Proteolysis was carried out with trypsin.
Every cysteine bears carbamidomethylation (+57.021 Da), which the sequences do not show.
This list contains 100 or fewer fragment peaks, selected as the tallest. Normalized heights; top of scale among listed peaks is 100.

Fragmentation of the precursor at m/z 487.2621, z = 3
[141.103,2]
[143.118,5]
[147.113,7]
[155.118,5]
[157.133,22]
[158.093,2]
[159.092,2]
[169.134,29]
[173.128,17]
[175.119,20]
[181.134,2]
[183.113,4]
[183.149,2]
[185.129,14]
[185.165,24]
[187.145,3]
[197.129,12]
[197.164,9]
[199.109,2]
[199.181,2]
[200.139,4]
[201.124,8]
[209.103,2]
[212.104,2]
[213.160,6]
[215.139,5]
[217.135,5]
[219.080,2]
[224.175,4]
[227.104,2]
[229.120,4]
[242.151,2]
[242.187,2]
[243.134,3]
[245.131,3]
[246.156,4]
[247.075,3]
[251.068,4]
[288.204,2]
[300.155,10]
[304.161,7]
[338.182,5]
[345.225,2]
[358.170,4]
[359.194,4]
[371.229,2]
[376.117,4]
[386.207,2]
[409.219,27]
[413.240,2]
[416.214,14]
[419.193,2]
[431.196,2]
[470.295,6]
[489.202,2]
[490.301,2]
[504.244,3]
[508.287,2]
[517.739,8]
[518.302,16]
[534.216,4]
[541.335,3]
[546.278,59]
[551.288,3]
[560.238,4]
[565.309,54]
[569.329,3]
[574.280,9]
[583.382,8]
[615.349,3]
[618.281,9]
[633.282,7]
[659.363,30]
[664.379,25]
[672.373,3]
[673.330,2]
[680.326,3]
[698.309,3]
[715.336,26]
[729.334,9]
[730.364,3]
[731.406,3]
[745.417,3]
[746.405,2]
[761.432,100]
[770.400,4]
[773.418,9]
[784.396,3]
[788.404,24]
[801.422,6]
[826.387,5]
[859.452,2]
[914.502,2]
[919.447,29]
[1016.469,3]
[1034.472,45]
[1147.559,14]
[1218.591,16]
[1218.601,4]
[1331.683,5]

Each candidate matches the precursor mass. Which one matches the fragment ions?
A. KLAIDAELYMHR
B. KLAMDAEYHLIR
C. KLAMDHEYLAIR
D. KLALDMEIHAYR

Answer: D

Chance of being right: 99%
Interpreted peaks: 175.119 -> y1 | 338.182 -> y2 | 409.219 -> y3 | 546.278 -> y4 | 659.363 -> y5 | 788.404 -> y6 | 919.447 -> y7 | 1034.472 -> y8 | 517.739 -> y8^2 | 1147.559 -> y9 | 574.280 -> y9^2 | 1218.591 -> y10 | 1331.683 -> y11 | 242.187 -> b2 | 541.335 -> b5 | 672.373 -> b6 | 801.422 -> b7 | 914.502 -> b8 | 158.093 -> y1-NH3 | 770.400 -> y6-H2O | 1016.469 -> y8-H2O | 224.175 -> b2-H2O | 784.396 -> b7-NH3 | 773.418 -> a7 | 300.155 -> int ALD | 376.117 -> int DME | 413.240 -> int LALD | 431.196 -> int ALDM | 489.202 -> int LDME